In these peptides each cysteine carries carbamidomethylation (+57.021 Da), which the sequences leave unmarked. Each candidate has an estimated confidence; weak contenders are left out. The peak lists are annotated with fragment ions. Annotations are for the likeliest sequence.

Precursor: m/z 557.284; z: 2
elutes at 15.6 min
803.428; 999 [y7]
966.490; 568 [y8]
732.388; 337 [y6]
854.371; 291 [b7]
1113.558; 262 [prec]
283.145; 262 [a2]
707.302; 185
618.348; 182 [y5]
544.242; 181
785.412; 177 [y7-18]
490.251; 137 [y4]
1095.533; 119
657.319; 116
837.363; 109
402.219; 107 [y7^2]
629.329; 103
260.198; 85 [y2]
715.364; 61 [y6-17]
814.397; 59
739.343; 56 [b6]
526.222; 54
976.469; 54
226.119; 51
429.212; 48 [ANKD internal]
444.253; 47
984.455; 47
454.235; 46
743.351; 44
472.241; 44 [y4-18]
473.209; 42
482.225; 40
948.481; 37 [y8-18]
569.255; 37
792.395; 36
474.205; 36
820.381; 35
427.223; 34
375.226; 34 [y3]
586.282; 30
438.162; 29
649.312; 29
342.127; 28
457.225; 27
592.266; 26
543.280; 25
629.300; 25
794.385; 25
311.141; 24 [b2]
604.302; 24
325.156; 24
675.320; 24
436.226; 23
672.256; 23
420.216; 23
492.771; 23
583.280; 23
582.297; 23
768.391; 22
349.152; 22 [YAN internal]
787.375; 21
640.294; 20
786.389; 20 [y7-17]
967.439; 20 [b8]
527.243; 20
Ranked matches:
* FYANKDDLK, firm, 99%
PTMs: none
Formula: C51H76N12O16
Calculated monoisotopic mass: 1112.5502 Da
Share of listed intensity explained: 65%
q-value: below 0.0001
Neutral mass: 1112.553 Da
Residues the ladder does not order: none

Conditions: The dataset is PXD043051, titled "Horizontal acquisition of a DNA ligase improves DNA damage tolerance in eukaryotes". Sample species: Adineta vaga. Digest: trypsin. The experiment used timsTOF Pro as its mass spectrometer.